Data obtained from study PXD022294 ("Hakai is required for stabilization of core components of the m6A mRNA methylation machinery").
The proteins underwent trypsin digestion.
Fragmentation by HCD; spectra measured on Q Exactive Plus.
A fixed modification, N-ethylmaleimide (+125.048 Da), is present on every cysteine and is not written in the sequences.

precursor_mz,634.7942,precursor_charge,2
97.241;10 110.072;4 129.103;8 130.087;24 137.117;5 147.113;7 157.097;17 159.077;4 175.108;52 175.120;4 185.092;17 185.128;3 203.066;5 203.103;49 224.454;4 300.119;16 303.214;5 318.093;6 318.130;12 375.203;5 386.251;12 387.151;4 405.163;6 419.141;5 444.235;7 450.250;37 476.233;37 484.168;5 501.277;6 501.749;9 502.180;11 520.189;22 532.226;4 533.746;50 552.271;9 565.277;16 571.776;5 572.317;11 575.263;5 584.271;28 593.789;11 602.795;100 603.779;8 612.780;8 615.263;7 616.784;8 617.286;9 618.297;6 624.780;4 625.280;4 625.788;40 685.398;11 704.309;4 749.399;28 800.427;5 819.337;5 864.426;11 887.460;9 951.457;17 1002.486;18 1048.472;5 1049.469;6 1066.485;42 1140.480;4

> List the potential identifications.
TTDSDLADM[Oxidation]RK, 99%

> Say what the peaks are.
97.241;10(unassigned) 110.072;4(unassigned) 129.103;8(y1-H2O) 130.087;24(y1-NH3) 137.117;5(unassigned) 147.113;7(y1) 157.097;17(unassigned) 159.077;4(unassigned) 175.108;52(a2) 175.120;4(unassigned) 185.092;17(b2-H2O) 185.128;3(LA internal) 203.066;5(DS internal) 203.103;49(b2) 224.454;4(unassigned) 300.119;16(b3-H2O) 303.214;5(y2) 318.093;6(DSD internal) 318.130;12(b3) 375.203;5(y6++) 386.251;12(y3-CH4SO) 387.151;4(b4-H2O) 405.163;6(b4) 419.141;5(TDSD internal) 444.235;7(y8-CH4SO++) 450.250;37(y3) 476.233;37(y8++) 484.168;5(unassigned) 501.277;6(y4-CH4SO) 501.749;9(y9-CH4SO++) 502.180;11(b5-H2O) 520.189;22(b5) 532.226;4(unassigned) 533.746;50(y9++) 552.271;9(y10-CH4SO++) 565.277;16(y4) 571.776;5(unassigned) 572.317;11(y5-CH4SO) 575.263;5(y10-H2O++) 584.271;28(y10++) 593.789;11(unassigned) 602.795;100(parent-CH4SO++) 603.779;8(unassigned) 612.780;8(unassigned) 615.263;7(b6-H2O) 616.784;8(unassigned) 617.286;9(unassigned) 618.297;6(unassigned) 624.780;4(unassigned) 625.280;4(unassigned) 625.788;40(parent-H2O++) 685.398;11(y6-CH4SO) 704.309;4(b7) 749.399;28(y6) 800.427;5(y7-CH4SO) 819.337;5(b8) 864.426;11(y7) 887.460;9(y8-CH4SO) 951.457;17(y8) 1002.486;18(y9-CH4SO) 1048.472;5(y9-H2O) 1049.469;6(y9-H2O isotope) 1066.485;42(y9) 1140.480;4(unassigned)

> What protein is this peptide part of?
Bifunctional purine biosynthesis protein ATIC (BEST:GH11240, Q9VC18), residues 80 to 90.

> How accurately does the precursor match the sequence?
The calculated m/z comes out at 634.7930, for an error of +1.9 ppm.

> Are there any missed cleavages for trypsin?
The peptide has 1, after R10.